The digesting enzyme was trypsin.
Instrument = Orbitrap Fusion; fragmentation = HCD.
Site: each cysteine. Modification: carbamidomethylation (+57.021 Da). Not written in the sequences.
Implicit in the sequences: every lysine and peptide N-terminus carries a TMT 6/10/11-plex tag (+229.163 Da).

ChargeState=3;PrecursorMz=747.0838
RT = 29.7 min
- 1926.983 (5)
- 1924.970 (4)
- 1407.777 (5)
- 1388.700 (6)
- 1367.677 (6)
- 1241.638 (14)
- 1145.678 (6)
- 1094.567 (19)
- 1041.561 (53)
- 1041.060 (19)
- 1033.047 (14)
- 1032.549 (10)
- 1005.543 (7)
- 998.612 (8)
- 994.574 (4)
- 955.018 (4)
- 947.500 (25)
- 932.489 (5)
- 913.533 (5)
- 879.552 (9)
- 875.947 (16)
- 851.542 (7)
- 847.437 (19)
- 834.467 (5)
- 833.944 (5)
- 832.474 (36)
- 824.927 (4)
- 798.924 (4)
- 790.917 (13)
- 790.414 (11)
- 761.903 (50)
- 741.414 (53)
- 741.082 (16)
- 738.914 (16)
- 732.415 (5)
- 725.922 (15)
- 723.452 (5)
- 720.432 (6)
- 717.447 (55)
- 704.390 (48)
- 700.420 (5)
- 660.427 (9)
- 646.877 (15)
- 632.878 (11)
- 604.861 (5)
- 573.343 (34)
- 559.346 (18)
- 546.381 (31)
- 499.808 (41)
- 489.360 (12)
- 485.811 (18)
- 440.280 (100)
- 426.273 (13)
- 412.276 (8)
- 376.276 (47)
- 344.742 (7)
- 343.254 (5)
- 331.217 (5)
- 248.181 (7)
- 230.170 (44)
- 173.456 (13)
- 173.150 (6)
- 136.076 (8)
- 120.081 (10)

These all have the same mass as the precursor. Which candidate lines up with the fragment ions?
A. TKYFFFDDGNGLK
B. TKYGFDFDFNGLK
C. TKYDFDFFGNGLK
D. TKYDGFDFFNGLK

The answer is A. In terms of matched b and y ions, the counts are 27 for A, 14 for B, 16 for C and 14 for D.

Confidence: 0.99
Explained peaks: Imm-F = 120.081 | Imm-Y = 136.076 | whole tag = 230.170 | b1 = 331.217 | b2^2 = 344.742 | y1 = 376.276 | b3^2 = 426.273 | y2 = 489.360 | b4^2 = 499.808 | y3 = 546.381 | b5^2 = 573.343 | b6^2 = 646.877 | y4 = 660.427 | y5-17 = 700.420 | b7^2 = 704.390 | y5 = 717.447 | precursor-18^3 = 741.082 | precursor-17^3 = 741.414 | b8^2 = 761.903 | b9^2 = 790.414 | b9^2 13C = 790.917 | y6 = 832.474 | b10^2 = 847.437 | b3 = 851.542 | b11^2 = 875.947 | b12^2 = 932.489 | y7 = 947.500 | y12^2 = 955.018 | b4 = 998.612 | y8 = 1094.567 | b5 = 1145.678 | y9 = 1241.638 | y10 = 1388.700 | b7 = 1407.777